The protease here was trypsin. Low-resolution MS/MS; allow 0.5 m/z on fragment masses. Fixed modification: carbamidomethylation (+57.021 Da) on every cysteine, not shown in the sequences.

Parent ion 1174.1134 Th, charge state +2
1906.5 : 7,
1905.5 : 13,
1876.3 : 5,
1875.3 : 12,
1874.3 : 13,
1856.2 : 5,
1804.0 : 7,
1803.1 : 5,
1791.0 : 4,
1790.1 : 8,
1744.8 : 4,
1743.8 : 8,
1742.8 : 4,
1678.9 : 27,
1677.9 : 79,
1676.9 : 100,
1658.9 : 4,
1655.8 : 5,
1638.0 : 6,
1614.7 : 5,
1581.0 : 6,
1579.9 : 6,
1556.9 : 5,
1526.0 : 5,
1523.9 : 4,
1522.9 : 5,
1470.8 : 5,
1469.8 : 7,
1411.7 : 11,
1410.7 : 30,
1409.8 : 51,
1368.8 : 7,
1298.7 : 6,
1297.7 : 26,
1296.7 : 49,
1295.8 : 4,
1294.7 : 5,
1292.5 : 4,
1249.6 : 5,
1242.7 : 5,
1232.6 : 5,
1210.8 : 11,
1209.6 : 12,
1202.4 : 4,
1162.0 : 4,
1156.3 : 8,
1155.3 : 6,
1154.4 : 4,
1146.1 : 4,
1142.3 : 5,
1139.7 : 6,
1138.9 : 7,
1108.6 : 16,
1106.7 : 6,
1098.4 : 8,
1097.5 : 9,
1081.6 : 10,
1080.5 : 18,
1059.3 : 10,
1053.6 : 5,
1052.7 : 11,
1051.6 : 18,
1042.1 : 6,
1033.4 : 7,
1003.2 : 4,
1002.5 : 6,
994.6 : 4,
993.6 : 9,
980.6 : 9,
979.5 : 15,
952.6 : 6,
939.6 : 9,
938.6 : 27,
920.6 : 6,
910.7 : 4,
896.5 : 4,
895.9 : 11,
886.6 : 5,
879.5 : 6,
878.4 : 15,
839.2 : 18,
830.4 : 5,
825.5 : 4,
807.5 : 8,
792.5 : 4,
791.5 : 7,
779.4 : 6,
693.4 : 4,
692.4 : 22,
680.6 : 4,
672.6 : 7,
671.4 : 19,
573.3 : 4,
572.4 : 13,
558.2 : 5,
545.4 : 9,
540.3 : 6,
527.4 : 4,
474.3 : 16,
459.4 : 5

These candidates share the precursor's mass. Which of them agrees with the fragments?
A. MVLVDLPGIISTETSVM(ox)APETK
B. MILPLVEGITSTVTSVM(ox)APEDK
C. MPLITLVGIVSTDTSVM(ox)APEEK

A, i.e. MVLVDLPGIISTETSVM(ox)APETK.

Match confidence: very strong, 99%
Assignments:
m/z 474.3: y4
m/z 527.4: y5-H2O
m/z 540.3: b5-H2O
m/z 545.4: y5
m/z 558.2: b5
m/z 671.4: b6
m/z 672.6: b6 isotope
m/z 692.4: y6
m/z 693.4: y6 isotope
m/z 791.5: y7
m/z 792.5: y7 isotope
m/z 807.5: b8-H2O
m/z 825.5: b8
m/z 839.2: y16 2+
m/z 878.4: y8
m/z 879.5: y8 isotope
m/z 910.7: a9
m/z 920.6: b9-H2O
m/z 938.6: b9
m/z 939.6: b9 isotope
m/z 979.5: y9
m/z 980.6: y9 isotope
m/z 993.6: y19-H2O 2+
m/z 1051.6: b10
m/z 1052.7: b10 isotope
m/z 1059.3: y20 2+
m/z 1108.6: y10
m/z 1209.6: y11
m/z 1210.8: y11 isotope
m/z 1296.7: y12
m/z 1297.7: y12 isotope
m/z 1368.8: b13
m/z 1409.8: y13
m/z 1410.7: y13 isotope
m/z 1469.8: b14
m/z 1470.8: b14 isotope
m/z 1522.9: y14
m/z 1523.9: y14 isotope
m/z 1556.9: b15
m/z 1579.9: y15
m/z 1581.0: y15 isotope
m/z 1638.0: b16-H2O
m/z 1655.8: b16
m/z 1658.9: y16-H2O
m/z 1676.9: y16
m/z 1677.9: y16 isotope
m/z 1790.1: y17
m/z 1791.0: y17 isotope
m/z 1803.1: b17